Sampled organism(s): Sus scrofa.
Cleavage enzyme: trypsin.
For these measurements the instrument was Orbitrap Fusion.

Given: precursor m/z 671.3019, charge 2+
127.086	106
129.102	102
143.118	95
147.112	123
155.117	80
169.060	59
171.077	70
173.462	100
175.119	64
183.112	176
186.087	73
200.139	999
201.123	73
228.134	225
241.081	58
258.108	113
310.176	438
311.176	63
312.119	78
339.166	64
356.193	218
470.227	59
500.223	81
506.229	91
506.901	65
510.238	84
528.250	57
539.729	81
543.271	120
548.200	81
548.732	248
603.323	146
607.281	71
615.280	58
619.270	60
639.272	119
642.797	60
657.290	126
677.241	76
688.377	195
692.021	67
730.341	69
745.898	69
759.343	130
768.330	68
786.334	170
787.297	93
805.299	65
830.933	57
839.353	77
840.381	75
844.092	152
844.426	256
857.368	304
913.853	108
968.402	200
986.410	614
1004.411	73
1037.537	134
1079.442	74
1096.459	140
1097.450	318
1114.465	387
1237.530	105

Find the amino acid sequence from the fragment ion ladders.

From precursor m/z 671.3019 and charge 2+, the neutral mass comes to 1340.589 Da.

In the y series, reading runs from the C-terminus and begins at water plus a proton (19.018):
y1 147.112: +128.094 = K
y2 310.176: +163.064 = Y
y 528.250: +218.074 = a gap consistent with A + M(+15.99), or M + S
y 657.290: +129.040 = E
y 786.334: +129.044 = E
y 857.368: +71.034 = A
y 986.410: +129.042 = E
y 1114.465: +128.055 = Q
Gap from the last y ion to MH+: 227.13 = a gap consistent with A + R, or L/I + N, or Q + V

Reading the b ions from the N-terminus, with a proton (1.007) as the start:
b2 228.134: +227.127 = a gap consistent with A + R, or L/I + N, or Q + V
b3 356.193: +128.059 = Q

Reading, N- to C-terminus: <227.127>QEAEE<218.074>YK (unresolved stretches are given as masses).

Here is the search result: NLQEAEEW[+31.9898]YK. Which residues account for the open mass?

227.127 = NL (calculated 227.127)
218.074 = W[+31.9898] (calculated 218.069)
Peptide mass: 1340.588 Da (calculated).

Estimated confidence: 90%
Peaks accounted for: 147.112 [y1], 310.176 [y2], 528.250 [y3], 657.290 [y4], 786.334 [y5], 857.368 [y6], 986.410 [y7], 1114.465 [y8], 228.134 [b2], 356.193 [b3], 129.102 [y1-H2O], 510.238 [y3-H2O], 639.272 [y4-H2O], 839.353 [y6-H2O], 968.402 [y7-H2O], 1096.459 [y8-H2O], 1097.450 [y8-NH3], 548.732 [y8-H2O 2+], 339.166 [b3-NH3], 200.139 [a2], 258.108 [internal-QE], 548.200 [internal-AEEW[+31.9898]]